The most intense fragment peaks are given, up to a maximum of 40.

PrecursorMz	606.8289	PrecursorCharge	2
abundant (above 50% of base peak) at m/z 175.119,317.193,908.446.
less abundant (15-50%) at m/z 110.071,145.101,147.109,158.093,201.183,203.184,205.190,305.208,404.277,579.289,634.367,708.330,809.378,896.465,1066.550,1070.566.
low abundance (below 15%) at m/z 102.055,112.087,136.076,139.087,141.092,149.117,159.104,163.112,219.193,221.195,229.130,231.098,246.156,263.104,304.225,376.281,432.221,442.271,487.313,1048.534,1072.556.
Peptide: [+304.2054]-VTEFDAAR
Conf.: almost certain
Modified residues: an iTRAQ 8-plex tag on the N-terminus | Calculated mass: 1211.6453 Da | Error: -1.7 ppm | Share of listed intensity explained: 53% | Backbone bonds with an ion: 7 of 7 | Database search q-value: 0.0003 | Order not shown by the fragments: none
Ion assignments: y3 at 317.193, y1 at 175.119, y7 at 809.378, b1 at 404.277, y5 at 579.289, y1-NH3 at 158.093, b5 at 896.465, b3 at 634.367, y6 at 708.330, y2-NH3 at 229.130, y4 at 432.221, internal TE at 231.098, immonium R-NH3 at 112.087, internal FD at 263.104, immonium E at 102.055, b2-H2O at 487.313, y2 at 246.156

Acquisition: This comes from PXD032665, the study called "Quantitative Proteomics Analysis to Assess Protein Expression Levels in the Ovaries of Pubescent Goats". This one is from Capra hircus. Recorded for this sample: strain: Anhui white goat; material: ovary; itraq mix: prepubertal and pubertal ovaries. The peptides result from digestion with trypsin. The mass spectrometer was Q Exactive HF.